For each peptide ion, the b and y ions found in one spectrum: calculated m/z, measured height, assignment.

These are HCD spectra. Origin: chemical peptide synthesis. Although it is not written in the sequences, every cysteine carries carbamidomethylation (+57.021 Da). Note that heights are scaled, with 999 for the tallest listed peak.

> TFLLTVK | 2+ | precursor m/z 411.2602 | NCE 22
147.113(25) [y_1] 246.181(23) [y_2]
249.123(297) [b_2] 287.202(7) [y_5++]
347.229(56) [y_3] 360.736(48) [y_6++]
362.207(40) [b_3] 460.313(157) [y_4]
475.292(7) [b_4] 573.397(999) [y_5]
576.339(3) [b_5] 720.465(131) [y_6]

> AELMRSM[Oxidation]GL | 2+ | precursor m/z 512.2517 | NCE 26
132.102(38) [y_1] 189.123(122) [y_2]
201.087(619) [b_2] 314.171(149) [b_3]
336.159(20) [y_3] 412.212(299) [y_7++]
418.194(17) [b_7++] 423.191(37) [y_4]
446.704(29) [b_8++] 476.733(31) [y_8++]
579.292(213) [y_5] 601.313(81) [b_5]
688.345(33) [b_6] 710.332(524) [y_6]
823.416(999) [y_7] 835.380(166) [b_7]
892.402(67) [b_8] 952.459(44) [y_8]

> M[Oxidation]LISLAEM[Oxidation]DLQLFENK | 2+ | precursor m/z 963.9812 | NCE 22
147.113(184) [y_1] 261.127(230) [b_2]
261.156(281) [y_2] 374.211(999) [b_3]
390.198(910) [y_3] 537.267(908) [y_4]
574.327(199) [b_5] 645.364(252) [b_6]
650.351(790) [y_5] 778.409(266) [y_6]
833.921(200) [y_14++] 1277.612(542) [b_11]
1282.598(205) [y_10] 1353.635(704) [y_11]